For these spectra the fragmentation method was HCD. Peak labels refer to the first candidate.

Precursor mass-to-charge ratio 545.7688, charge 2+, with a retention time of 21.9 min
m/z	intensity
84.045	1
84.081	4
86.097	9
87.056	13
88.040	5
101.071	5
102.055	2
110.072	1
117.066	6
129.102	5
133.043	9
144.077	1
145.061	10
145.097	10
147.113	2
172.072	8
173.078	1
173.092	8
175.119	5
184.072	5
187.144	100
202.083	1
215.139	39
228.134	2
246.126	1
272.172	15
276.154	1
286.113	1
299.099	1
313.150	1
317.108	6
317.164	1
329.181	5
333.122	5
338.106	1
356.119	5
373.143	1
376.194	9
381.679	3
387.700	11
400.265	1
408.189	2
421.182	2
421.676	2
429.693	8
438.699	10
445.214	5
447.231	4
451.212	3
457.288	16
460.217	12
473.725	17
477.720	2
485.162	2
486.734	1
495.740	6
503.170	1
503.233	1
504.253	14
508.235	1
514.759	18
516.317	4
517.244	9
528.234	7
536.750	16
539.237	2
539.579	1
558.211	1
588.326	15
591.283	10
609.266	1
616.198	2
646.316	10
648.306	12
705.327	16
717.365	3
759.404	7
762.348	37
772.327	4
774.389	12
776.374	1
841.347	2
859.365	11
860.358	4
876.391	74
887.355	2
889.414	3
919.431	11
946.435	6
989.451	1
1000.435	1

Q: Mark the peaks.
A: y1 +R = 175.119, y4 +GGS = 376.194, y5 +A = 447.231, y6 +G = 504.253, y7 +S = 591.283, y8 +G = 648.306, y9 +G = 705.327, y10 +G = 762.348, y10^2 = 381.679, y11 +N = 876.391, y11^2 = 438.699, b2 +TL = 215.139, b3 +N = 329.181, y11-NH3 = 859.365, y11-H2O^2 = 429.693, a2 = 187.144, GS-CO internal = 117.066, NG-CO internal = 144.077, GS internal = 145.061, NG internal = 172.072, GGS-H2O internal = 184.072, GGS internal = 202.083, LN internal = 228.134, NGGG internal = 286.113, immonium L/I = 86.097, immonium N = 87.056

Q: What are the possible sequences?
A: {"TLNGGGSGAGGSR": "firm"}

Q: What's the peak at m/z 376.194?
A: m/z 376.194 represents y4, namely the last 4 residues (GGSR), charge 1+.

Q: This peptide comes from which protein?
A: GTP-binding protein RAD (RRAD, P55042), residues 2 to 14.